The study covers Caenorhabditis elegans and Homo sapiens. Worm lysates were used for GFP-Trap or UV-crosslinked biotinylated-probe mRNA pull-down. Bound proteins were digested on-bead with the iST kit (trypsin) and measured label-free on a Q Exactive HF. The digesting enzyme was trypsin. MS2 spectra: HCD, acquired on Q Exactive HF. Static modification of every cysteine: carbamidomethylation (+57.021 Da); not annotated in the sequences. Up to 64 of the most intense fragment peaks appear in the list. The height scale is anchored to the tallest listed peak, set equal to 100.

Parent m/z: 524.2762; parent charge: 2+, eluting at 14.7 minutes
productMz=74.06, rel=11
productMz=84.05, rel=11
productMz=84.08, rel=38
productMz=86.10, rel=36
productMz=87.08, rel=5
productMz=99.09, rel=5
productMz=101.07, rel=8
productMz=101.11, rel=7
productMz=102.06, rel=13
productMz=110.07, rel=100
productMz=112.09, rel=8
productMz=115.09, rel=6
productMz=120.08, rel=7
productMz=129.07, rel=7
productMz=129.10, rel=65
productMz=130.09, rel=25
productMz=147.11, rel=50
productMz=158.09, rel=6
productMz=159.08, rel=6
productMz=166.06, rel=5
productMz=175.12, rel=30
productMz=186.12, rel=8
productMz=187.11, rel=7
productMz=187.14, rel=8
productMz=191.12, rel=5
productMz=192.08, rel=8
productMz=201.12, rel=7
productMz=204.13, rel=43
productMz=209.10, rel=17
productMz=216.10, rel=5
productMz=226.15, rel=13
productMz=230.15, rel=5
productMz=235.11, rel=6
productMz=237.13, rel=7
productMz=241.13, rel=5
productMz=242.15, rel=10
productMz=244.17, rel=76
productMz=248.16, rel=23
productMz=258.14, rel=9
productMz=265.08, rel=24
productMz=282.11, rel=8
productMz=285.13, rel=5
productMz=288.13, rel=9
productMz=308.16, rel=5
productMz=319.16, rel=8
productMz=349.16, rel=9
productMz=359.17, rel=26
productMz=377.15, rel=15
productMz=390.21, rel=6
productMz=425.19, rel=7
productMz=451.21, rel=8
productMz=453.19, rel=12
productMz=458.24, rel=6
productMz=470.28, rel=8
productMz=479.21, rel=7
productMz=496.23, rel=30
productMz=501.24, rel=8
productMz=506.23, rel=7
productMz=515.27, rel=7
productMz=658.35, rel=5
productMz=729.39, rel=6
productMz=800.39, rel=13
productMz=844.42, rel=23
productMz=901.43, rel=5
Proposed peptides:
#1 TRAELSADGK | high, 99%
PTMs: none
Formula: C42H74N14O17
Matched intensity: 40%
Bond coverage: 5 of 9
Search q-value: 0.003
Residues whose order the peaks leave open: T1-E4, L5-S6
Labelled peaks: 129.10 (y1-H2O) | 147.11 (y1) | 204.13 (y2) | 84.08 (imm. K-NH3) | 86.10 (imm. L/I) | 130.09 (y1-NH3) | 844.42 (b8) | 102.06 (imm. E) | 84.05 (imm. E-H2O) | 74.06 (a1) | 186.12 (y2-H2O) | 112.09 (imm. R-NH3) | 319.16 (y3) | 515.27 (p-H2O^2) | 101.11 (imm. K) | 187.11 (y2-NH3) | 458.24 (b4) | 729.39 (b7) | 658.35 (b6) | 241.13 (b2-NH3) | 901.43 (b9)